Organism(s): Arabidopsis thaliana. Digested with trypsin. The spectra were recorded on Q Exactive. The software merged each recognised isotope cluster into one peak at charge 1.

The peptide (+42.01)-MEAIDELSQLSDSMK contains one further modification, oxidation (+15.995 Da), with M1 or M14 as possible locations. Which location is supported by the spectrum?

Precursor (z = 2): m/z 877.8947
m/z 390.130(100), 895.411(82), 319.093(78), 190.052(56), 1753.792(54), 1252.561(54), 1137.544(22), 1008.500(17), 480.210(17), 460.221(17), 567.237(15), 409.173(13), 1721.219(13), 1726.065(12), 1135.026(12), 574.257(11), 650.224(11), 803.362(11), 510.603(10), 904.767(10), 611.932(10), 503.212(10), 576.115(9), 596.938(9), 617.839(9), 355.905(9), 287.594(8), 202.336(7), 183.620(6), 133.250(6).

Localization to M1 is in line with b2+ at 319.093, b3+ at 390.130 and y8+ at 895.411; localization to M14 is not. The residue carrying it is M1: (+42.01)-M(+15.99)EAIDELSQLSDSMK.

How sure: near certain
Peak labels: 190.05 [b1+]; 319.09 [b2+]; 390.13 [b3+]; 480.21 [y4+]; 503.21 [b4+]; 567.24 [y5+]; 895.41 [y8+]; 1008.50 [y9+]; 1137.54 [y10+]; 1252.56 [y11+]